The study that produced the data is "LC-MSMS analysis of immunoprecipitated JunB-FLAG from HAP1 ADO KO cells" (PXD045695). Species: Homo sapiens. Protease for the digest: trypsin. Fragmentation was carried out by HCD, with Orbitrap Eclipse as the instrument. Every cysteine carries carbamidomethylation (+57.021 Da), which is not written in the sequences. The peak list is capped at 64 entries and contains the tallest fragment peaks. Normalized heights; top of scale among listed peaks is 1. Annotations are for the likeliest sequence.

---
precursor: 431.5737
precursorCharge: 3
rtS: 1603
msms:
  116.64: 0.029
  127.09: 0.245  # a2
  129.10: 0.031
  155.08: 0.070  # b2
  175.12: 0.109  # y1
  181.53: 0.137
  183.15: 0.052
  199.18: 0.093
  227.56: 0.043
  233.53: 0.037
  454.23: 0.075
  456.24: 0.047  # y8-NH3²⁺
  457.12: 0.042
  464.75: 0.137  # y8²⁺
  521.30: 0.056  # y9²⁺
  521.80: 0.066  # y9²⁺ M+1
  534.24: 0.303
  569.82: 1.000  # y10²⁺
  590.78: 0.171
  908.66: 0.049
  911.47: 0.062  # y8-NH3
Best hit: GPPLPRDLQGSR
Confidence in the match: 90%
Mods: none
Chemical formula: C55H93N19O17
Calculated mass: 1291.6997 Da
Explained intensity: 63%
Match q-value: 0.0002
Protein match: Autophagy-related protein 9A (ATG9A, Q7Z3C6)
Neutral mass: 1291.699 Da